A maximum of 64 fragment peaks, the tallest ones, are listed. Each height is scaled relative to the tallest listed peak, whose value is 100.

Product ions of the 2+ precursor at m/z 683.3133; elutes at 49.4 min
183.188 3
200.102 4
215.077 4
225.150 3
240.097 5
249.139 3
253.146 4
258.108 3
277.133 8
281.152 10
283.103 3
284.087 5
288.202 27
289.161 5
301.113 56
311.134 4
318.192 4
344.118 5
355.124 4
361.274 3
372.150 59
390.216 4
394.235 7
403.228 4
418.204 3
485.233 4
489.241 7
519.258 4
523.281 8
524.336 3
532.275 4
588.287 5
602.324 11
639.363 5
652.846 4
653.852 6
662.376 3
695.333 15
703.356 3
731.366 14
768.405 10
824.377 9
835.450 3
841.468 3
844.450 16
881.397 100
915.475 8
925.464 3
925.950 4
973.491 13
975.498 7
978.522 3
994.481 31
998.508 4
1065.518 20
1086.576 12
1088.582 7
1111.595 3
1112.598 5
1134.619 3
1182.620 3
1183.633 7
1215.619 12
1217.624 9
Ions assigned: y2 at 288.20, y3 at 403.23, y4 at 532.28, y5 at 695.33, y6 at 824.38, y7 at 881.40, y8 at 994.48, y9 at 1065.52, b2 at 301.11, b3 at 372.15, b4 at 485.23, y10-H2O++ at 588.29, b2-H2O at 283.10, b2-NH3 at 284.09, b3-NH3 at 355.12, QA internal at 200.10
Best candidate: [+43.0058]-EQAIGEYEDLR [99%]
PTMs: carbamylation on the N-terminus | Elemental formula: C57H88N16O23 | Monoisotopic mass: 1364.6208 Da | Matched intensity: 56% | Order taken from the database: E1-Q2, L10-R11

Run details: The sample was obtained from Homo sapiens. Recorded for this sample: strain: BT-474; material: cultured breast cancer cells; extract: full proteome, hydrophilic strong anion exchange fractionation; fraction: 21. Proteolysis was carried out with trypsin. The data were collected using HCD fragmentation.